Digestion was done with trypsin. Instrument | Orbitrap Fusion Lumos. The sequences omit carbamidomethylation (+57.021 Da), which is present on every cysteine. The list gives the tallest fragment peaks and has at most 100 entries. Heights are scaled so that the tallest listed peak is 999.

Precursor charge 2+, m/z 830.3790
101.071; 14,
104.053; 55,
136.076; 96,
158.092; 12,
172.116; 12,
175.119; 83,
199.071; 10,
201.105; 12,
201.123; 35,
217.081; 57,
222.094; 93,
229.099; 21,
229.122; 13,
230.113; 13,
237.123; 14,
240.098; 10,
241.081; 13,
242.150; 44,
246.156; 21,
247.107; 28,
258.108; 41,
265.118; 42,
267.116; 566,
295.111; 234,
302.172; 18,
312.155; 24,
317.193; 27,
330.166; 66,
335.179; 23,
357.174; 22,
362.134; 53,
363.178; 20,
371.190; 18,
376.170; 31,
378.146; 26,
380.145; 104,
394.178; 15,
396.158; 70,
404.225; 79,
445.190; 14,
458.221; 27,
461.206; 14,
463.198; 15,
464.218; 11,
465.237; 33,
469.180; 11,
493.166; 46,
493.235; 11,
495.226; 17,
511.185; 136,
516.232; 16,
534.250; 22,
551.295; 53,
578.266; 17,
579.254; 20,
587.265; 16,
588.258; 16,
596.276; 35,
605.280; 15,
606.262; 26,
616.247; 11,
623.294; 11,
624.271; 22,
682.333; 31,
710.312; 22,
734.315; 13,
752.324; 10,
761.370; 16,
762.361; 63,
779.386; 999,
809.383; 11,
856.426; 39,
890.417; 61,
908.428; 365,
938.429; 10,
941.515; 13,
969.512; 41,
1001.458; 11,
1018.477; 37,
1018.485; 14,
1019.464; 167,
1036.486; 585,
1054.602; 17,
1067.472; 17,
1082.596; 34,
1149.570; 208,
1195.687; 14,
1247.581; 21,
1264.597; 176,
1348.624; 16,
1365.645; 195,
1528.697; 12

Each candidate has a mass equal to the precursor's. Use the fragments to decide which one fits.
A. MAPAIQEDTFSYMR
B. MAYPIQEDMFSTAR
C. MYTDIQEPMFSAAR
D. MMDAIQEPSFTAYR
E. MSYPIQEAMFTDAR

C fits best. In terms of matched b and y ions, the counts are 2 for A, 4 for B, 18 for C, 2 for D and 3 for E.

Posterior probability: 0.99
Marked peaks:
* 779.386 = y7
* 1036.486 = y9
* 267.116 = a2
* 908.428 = y8
* 295.111 = b2
* 1149.570 = y10
* 1365.645 = y12
* 1264.597 = y11
* 1019.464 = y9-NH3
* 511.185 = b4
* 380.145 = int. YTD
* 136.076 = imm(Y)
* 175.119 = y1
* 404.225 = y4
* 396.158 = b3
* 330.166 = int. TDI
* 762.361 = y7-NH3
* 890.417 = y8-H2O
* 217.081 = int. TD
* 104.053 = imm(M)
* 362.134 = int. YTD-H2O
* 551.295 = y5
* 242.150 = int. IQ
* 265.118 = int. YT
* 258.108 = int. QE
* 1018.477 = y9-H2O
* 596.276 = a5
* 376.170 = int. PMF
* 682.333 = y6
* 247.107 = int. YT-H2O
* 317.193 = y3
* 458.221 = int. TDIQ
* 606.262 = b5-H2O
* 378.146 = b3-H2O
* 312.155 = int. TDI-H2O
* 624.271 = b5
* 357.174 = int. DIQ
* 229.099 = int. PM
* 1247.581 = y11-NH3
* 246.156 = y2
* 371.190 = int. IQE
* 761.370 = y7-H2O
* 1348.624 = y12-NH3
* 463.198 = int. PMFS
* 101.071 = imm(Q)
* 237.123 = int. YT-CO
* 734.315 = b6-H2O
* 230.113 = int. SAA
* 1528.697 = y13
* 201.105 = int. PM-CO
* 158.092 = y1-NH3
* 199.071 = int. TD-H2O
* 752.324 = b6
* 240.098 = int. QE-H2O